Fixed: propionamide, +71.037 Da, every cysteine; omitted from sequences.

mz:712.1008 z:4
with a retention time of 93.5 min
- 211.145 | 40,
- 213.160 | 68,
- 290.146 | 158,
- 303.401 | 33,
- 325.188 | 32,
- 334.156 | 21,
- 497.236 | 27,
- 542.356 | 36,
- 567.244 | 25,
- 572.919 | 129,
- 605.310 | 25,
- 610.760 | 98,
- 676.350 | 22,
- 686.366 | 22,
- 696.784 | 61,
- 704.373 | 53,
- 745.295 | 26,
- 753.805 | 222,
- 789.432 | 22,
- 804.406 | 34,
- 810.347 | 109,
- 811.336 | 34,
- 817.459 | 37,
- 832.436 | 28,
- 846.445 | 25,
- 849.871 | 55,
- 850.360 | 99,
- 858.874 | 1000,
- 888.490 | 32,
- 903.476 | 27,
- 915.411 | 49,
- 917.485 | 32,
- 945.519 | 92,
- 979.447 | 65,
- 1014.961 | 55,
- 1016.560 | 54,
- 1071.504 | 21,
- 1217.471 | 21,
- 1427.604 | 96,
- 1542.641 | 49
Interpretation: VIFWSALAGAIPLNGDSEEEANRDDR [confident, 99%]
Modifications: none
Theoretical neutral mass: 2844.3678 Da
Intensity explained: 85%
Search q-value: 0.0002
Protein: Large subunit GTPase 1 homolog (LSG1, Q9H089)
Position in protein: 236-261
Species: Homo sapiens
Neutral mass: 2844.374 Da
Interpreted peaks: int. IP = 211.145 | b2 = 213.160 | y2 = 290.146 | int. PLN = 325.188 | int. FW = 334.156 | int. PLNGD = 497.236 | y9^2 = 567.244 | y15^3 = 572.919 | y10^2 = 610.760 | b6-H2O = 686.366 | y12^2 = 696.784 | b6 = 704.373 | y13-NH3^2 = 745.295 | y13^2 = 753.805 | y14^2 = 810.347 | b7 = 817.459 | y15-H2O^2 = 849.871 | y15-NH3^2 = 850.360 | y15^2 = 858.874 | b8 = 888.490 | y16^2 = 915.411 | b9 = 945.519 | y18^2 = 979.447 | y19^2 = 1014.961 | b10 = 1016.560 | y20^2 = 1071.504

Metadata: Taxon: Homo sapiens. The sample: material: anti-Flag immunoprecipitate from whole-cell lysate; extract: Flag affinity pull-down, SDS-PAGE gel bands. Enzyme: trypsin. Run on Q Exactive HF, fragmented with HCD.